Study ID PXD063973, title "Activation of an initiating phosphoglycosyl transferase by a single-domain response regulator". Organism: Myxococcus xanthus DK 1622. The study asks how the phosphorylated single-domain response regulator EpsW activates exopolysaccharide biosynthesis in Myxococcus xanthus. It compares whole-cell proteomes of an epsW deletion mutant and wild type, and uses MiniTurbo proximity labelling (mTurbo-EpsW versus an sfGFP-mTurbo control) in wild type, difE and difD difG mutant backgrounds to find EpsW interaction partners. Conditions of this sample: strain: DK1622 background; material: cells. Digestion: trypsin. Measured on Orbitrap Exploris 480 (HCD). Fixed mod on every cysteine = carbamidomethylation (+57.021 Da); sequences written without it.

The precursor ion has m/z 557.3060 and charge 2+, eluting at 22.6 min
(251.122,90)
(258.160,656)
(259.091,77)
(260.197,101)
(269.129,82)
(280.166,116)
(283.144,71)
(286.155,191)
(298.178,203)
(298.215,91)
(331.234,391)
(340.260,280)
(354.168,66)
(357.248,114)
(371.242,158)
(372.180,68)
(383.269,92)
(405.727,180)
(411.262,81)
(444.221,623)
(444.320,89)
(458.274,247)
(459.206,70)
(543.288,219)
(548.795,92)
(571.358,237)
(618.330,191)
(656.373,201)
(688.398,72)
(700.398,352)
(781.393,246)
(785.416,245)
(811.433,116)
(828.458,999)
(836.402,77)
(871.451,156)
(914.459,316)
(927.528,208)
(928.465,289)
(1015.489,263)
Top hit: WVQELSPVR (0.99)
Mods: none
Molecular formula: C51H80N14O14
Calculated mass: 1112.5978 Da
Share of listed intensity explained: 45%
Protein: Polyketide synthase type I (MXAN_3619, Q1D6B7)
Observed mass: 1112.597 Da
Fragment matches: 258.160 = a2; 280.166 = internal LSP-H2O; 286.155 = b2; 298.178 = internal LSP; 371.242 = y3; 405.727 = y7-H2O(2+); 458.274 = y4; 548.795 = parent-NH3(2+); 571.358 = y5; 700.398 = y6; 811.433 = y7-NH3; 828.458 = y7; 927.528 = y8